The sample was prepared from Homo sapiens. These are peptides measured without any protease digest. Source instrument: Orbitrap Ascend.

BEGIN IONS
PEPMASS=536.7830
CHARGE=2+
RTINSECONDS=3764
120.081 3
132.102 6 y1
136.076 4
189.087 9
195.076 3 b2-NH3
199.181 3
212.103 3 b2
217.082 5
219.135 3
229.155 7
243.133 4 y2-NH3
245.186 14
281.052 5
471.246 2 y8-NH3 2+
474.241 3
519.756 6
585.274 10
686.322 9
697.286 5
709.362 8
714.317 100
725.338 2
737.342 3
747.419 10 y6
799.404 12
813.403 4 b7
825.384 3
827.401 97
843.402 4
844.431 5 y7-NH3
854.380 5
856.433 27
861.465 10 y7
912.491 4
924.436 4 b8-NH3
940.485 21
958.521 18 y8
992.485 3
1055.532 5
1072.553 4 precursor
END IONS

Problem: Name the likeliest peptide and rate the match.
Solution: NPNMRLSQL (99%)

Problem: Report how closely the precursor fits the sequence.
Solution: The m/z calculates to 536.7820, so the error is +1.8 ppm.

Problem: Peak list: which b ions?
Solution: b2 and b7.